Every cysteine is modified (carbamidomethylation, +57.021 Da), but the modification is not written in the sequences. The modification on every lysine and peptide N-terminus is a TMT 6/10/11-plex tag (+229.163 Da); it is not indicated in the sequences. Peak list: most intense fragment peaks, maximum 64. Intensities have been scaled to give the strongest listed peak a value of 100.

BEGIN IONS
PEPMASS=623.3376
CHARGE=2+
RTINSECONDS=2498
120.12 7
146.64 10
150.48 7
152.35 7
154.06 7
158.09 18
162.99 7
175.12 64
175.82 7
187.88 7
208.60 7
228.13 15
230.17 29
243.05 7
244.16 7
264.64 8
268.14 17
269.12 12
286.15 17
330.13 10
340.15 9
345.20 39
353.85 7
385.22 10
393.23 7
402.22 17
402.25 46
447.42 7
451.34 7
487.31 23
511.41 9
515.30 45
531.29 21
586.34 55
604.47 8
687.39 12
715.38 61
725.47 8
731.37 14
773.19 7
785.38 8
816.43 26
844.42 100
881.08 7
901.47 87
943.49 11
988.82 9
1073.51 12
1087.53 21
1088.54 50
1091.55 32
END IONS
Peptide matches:
1. DGLAEEVQR (firm, 99%)
Modified residues: only the fixed ones; Formula: C49[13C]4H89N14[15N]O19; Share of listed intensity explained: 69%; Bonds covered: 8 of 8; Neutral mass: 1244.661 Da
Peaks accounted for: 844.42 -> b6; 901.47 -> y8; 175.12 -> y1; 715.38 -> b5; 586.34 -> b4; 402.25 -> y3; 515.30 -> b3; 345.20 -> b1; 230.17 -> whole tag; 816.43 -> a6; 487.31 -> a3; 531.29 -> y4; 158.09 -> y1-NH3; 402.22 -> b2; 286.15 -> y2-NH3; 228.13 -> internal-VQ; 731.37 -> y6; 687.39 -> a5; 943.49 -> b7; 385.22 -> y3-NH3; 330.13 -> internal-AEE

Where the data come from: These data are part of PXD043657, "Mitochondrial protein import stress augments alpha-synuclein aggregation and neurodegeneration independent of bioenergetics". The sample is from Mus musculus. The sample: material: spinal cord, Triton X-100 insoluble fraction; extract: 0.5% Triton X-100 insoluble fraction. The peptides come from proteins digested with trypsin. These spectra were measured on Orbitrap Fusion Lumos.